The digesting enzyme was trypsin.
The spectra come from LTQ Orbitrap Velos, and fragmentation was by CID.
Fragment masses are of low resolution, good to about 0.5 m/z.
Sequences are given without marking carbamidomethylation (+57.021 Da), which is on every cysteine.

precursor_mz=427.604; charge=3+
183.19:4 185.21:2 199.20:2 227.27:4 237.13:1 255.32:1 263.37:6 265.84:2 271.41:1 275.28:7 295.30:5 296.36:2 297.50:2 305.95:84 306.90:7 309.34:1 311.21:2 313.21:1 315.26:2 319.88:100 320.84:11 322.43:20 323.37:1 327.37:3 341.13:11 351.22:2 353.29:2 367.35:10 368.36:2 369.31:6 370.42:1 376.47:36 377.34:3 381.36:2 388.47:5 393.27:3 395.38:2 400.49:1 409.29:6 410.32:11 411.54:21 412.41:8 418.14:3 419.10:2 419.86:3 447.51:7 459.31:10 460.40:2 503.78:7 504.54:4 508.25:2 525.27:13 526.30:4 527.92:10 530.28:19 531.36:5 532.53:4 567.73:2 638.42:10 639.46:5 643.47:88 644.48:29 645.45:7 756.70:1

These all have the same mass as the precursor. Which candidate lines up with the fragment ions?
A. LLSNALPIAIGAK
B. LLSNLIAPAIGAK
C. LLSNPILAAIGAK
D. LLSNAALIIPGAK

Best fit: C
b and y ions with a match: 5 for A, 6 for B, 12 for C and 3 for D.

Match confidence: very high
Ion assignments:
ion	m/z
a(2)	199.20
b(2)	227.27
y(3)	275.28
b(6)++	319.88
y(7)++	322.43
b(7)-H2O++	367.35
b(7)++	376.47
b(4)-H2O	410.32
y(5)	459.31
y(5) M+1	460.40
b(5)	525.27
b(5) M+1	526.30
y(11)++	527.92
y(6)	530.28
y(6) M+1	531.36
b(6)	638.42
b(6) M+1	639.46
y(7)	643.47
y(7) M+1	644.48